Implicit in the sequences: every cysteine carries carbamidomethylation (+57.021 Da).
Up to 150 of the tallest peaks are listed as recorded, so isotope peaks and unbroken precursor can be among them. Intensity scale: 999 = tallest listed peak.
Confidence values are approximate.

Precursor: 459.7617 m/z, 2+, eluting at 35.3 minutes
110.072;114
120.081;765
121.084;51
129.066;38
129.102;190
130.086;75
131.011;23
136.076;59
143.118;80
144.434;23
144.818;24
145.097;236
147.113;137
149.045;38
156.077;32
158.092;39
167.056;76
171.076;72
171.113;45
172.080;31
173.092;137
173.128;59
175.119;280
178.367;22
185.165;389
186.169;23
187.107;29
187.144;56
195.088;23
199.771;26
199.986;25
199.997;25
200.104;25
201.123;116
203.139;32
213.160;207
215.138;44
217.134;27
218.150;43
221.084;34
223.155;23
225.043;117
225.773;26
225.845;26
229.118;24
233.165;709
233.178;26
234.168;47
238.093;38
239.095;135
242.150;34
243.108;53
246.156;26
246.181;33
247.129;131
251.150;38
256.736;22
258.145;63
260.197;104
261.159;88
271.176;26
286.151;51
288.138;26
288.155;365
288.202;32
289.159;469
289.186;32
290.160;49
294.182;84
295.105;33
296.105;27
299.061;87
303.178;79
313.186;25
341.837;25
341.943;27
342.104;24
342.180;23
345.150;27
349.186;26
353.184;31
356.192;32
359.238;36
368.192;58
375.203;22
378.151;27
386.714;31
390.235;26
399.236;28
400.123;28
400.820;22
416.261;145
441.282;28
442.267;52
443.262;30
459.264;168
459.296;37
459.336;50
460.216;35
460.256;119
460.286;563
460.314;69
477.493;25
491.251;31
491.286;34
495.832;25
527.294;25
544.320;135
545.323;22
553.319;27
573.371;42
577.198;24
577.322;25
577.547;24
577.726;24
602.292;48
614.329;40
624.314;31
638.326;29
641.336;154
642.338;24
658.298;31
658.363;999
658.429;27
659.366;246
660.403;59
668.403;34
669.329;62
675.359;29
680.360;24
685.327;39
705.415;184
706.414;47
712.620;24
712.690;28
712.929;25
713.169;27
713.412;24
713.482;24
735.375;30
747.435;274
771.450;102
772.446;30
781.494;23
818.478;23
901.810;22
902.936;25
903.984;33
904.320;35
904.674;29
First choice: FINQLQR [very high]
Formula: C41H67N13O11; Theoretical neutral mass: 917.5083 Da; Matched intensity: 34%; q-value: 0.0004; Organism: Phaffia rhodozyma; Observed mass: 917.509 Da
Peak assignments:
- y5, 658.363
- imm(F), 120.081
- a2, 233.165
- y1, 175.119
- y5 13C, 659.366
- y5-17, 641.336
- y3, 416.261
- y4, 544.320
- y6, 771.450
- b2, 261.159
- y2, 303.178
- imm(F) 13C, 121.084
- y2-17, 286.151
- a2 13C, 234.168
- y1-17, 158.092
- INQ internal, 356.192
- y3-17, 399.236
- y4-17, 527.294
- y5-17 13C, 642.338
- y4 13C, 545.323
- b3, 375.203
Probable co-eluting peptide: LVTLTTAAK (2+), giving y1 147.113, b2 213.160, y2 218.150, y3 289.186, y4 390.235, y5 491.286, y7 705.415

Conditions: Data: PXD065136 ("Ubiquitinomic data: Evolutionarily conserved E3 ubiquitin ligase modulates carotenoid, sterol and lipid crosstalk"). The sample material stems from Phaffia rhodozyma. Protein digestion was performed with trypsin. The fragmentation method was HCD, and the measurements were made on Q Exactive HF-X.